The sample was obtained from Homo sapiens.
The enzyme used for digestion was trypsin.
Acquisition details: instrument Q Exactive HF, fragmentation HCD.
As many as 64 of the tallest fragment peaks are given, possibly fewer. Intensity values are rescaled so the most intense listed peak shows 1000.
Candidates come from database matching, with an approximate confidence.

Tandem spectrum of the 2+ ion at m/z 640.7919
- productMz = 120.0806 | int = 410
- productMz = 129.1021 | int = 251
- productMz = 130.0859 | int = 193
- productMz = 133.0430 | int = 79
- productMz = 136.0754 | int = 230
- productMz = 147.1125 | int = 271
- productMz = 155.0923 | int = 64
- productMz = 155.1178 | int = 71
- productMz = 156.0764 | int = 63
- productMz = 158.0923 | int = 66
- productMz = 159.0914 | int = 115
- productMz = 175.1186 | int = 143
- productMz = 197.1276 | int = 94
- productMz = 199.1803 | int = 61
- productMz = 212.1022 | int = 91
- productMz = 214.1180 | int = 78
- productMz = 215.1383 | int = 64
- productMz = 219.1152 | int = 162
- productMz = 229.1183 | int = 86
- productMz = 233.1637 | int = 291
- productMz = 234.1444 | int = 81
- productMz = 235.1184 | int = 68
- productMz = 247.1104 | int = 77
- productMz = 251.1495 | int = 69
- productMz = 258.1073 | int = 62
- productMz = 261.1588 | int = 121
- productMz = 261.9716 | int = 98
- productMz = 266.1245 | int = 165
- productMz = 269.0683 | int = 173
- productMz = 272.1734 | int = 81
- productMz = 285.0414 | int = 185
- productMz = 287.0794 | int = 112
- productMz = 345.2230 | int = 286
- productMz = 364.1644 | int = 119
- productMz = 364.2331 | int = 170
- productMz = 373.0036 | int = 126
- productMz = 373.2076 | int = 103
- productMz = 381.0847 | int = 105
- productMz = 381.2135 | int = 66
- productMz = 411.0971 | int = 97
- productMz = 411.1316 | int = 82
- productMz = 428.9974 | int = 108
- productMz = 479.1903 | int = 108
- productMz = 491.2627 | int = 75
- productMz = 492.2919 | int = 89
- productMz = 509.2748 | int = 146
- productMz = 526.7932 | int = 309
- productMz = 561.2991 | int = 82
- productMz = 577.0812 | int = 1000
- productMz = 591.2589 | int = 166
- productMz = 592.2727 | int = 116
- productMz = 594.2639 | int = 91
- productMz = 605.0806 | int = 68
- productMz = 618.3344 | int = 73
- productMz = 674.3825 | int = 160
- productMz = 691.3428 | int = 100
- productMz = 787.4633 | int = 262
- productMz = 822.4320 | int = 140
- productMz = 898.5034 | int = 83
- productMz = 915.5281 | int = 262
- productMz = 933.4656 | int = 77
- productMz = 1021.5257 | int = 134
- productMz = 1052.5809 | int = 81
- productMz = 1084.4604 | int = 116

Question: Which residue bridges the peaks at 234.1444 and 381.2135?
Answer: Subtraction gives 147.0691, which matches the residue mass of phenylalanine (F) (147.0684).

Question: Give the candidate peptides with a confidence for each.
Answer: {"VPNDDMDIFSK": 0.99}

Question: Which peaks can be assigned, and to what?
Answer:
120.0806 F immonium
129.1021 y1-H2O
130.0859 y1-NH3
147.1125 y1
197.1276 b2
234.1444 y2
381.2135 y3
591.2589 y10++
1084.4604 y9
Further peaks fit a co-eluting peptide: LIHQLLTDIGR/2 at m/z 639.88, with y1 175.1186, y3 345.2230, b3 364.2331, b4 492.2919, y5 561.2991, y6 674.3825, y7 787.4633, y8 915.5281, y9 1052.5809